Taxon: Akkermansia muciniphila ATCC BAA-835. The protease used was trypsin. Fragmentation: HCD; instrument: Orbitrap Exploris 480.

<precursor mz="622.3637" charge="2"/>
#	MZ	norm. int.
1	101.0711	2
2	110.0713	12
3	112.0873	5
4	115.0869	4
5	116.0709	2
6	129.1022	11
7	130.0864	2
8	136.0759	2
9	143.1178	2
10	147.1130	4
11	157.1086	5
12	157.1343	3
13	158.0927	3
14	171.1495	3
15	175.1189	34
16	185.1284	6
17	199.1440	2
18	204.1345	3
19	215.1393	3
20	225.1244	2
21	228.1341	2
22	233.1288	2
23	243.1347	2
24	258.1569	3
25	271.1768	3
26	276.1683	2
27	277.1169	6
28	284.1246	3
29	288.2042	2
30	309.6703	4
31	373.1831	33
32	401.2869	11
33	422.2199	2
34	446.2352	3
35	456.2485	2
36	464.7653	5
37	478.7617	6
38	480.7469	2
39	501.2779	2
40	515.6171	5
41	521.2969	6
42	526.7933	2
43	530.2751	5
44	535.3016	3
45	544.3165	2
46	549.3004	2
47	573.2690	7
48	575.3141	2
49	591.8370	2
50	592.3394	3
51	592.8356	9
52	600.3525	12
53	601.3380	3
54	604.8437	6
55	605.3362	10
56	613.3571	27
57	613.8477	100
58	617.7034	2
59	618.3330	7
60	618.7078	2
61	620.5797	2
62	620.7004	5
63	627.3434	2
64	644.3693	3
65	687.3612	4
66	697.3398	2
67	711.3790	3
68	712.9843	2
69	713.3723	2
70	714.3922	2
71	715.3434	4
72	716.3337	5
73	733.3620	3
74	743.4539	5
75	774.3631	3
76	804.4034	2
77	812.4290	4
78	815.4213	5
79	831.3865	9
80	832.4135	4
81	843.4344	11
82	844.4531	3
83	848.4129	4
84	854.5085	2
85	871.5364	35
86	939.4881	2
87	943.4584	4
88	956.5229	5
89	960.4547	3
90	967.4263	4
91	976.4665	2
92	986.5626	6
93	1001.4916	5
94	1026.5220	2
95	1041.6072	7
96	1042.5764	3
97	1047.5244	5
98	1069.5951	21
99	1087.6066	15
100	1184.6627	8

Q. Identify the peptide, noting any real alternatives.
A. RTDKVNELLR
Probability: 99%

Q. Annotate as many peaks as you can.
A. y1+ = 175.1189 | y2+ = 288.2042 | y3+ = 401.2869 | y5+ = 644.3693 | y6+ = 743.4539 | y7+ = 871.5364 | y8+ = 986.5626 | y9+ = 1087.6066 | y9++ = 544.3165 | b2+ = 258.1569 | b3+ = 373.1831 | b4+ = 501.2779 | b5+ = 600.3525 | b6+ = 714.3922 | b7+ = 843.4344 | b7++ = 422.2199 | b8+ = 956.5229 | b8++ = 478.7617 | b9+ = 1069.5951 | b9++ = 535.3016 | y1-H2O+ = 157.1086 | y1-NH3+ = 158.0927 | y2-NH3+ = 271.1768 | y5-NH3+ = 627.3434 | y7-NH3+ = 854.5085 | b8-NH3+ = 939.4881 | b9-NH3++ = 526.7933 | a9+ = 1041.6072 | precursor-H2O++ = 613.3571 | precursor-NH3++ = 613.8477 | internal-EL-CO = 215.1393 | internal-EL-H2O = 225.1244 | internal-EL = 243.1347 | internal-VNEL = 456.2485 | imm. R-NH3 = 112.0873

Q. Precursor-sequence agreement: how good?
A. That is an error of +6.8 ppm, since the calculated m/z is 622.3595.

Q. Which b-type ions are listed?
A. b2, b3, b4, b5, b6, b7, b8 and b9.